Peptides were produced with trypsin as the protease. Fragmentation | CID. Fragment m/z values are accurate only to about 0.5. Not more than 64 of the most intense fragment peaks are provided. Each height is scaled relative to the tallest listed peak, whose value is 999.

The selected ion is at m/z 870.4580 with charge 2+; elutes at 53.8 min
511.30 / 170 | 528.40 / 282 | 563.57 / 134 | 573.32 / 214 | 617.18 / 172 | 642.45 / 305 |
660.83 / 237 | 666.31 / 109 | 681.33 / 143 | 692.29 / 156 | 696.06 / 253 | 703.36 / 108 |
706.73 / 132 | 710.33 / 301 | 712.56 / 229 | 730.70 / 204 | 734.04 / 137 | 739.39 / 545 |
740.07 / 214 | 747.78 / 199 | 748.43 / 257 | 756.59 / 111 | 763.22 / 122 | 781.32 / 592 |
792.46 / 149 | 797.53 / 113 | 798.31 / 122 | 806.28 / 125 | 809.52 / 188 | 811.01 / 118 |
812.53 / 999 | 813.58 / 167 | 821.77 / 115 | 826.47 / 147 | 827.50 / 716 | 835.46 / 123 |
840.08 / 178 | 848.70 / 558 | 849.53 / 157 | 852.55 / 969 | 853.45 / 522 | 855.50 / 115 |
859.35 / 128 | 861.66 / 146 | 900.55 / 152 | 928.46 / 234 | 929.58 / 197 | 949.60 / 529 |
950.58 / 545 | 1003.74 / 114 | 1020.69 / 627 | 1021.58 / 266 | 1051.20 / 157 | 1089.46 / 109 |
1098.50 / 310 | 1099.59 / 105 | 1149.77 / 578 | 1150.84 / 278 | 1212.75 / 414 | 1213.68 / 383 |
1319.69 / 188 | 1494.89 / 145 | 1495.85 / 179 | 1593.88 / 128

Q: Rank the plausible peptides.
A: VYSAGIEAHGLNPNAVK (confident, 99%)

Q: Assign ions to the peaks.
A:
528.40	y5
573.32	b6-H2O
642.45	y6
692.29	a7
696.06	y14++
739.39	y15++
812.53	y8
813.58	y8 iso1
861.66	prec-H2O++
928.46	b9
949.60	y9
1020.69	y10
1021.58	y10 iso1
1098.50	b11
1099.59	b11 iso1
1149.77	y11
1150.84	y11 iso1
1212.75	b12
1213.68	b12 iso1
1319.69	y13
1494.89	b15
1593.88	b16

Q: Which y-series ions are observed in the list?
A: y5, y6, y8, y9, y10, y11, y13, y14 and y15.

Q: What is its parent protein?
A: Arsenate reductase (arsC, P45947), residues 34 to 50.